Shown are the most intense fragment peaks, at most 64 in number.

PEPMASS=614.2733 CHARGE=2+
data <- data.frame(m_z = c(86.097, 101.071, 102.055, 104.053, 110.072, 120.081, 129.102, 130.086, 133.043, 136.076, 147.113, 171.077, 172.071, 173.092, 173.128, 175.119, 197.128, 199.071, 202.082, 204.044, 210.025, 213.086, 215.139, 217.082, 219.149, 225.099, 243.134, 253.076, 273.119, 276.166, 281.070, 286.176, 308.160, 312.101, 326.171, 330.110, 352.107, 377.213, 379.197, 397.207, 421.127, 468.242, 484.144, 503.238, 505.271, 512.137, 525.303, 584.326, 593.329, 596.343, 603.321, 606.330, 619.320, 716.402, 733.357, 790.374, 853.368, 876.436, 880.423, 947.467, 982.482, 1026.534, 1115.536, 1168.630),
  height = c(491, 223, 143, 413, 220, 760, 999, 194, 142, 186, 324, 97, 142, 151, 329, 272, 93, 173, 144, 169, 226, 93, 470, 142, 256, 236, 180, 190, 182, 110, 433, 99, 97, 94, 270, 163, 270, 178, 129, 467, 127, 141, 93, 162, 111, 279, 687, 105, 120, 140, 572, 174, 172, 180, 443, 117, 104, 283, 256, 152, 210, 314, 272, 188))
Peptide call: ESMFNNQTTR - high
Mods: none
Formula: C49H78N16O19S
Calculated mass: 1226.5350 Da
Precursor error: -2.4 ppm
Matched intensity: 23%
Bond coverage: 8 of 9
Protein: protein kinase C (NEMVEDRAFT_v1g93932, A7RUL8)
Order not fixed by the main ion series: E1-S2
Ion assignments:
- 101.071: immonium Q
- 102.055: a1
- 104.053: immonium M
- 120.081: immonium F
- 175.119: y1
- 199.071: b2-H2O
- 217.082: b2
- 276.166: y2
- 330.110: b3-H2O
- 377.213: y3
- 505.271: y4
- 619.320: y5
- 733.357: y6
- 880.423: y7

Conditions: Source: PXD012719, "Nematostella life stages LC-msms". Source species: Nematostella vectensis. Enzymatic digestion was performed using trypsin. Instrument: Q Exactive. Processing: isotope clusters collapsed and converted to charge 1; other peaks left as measured.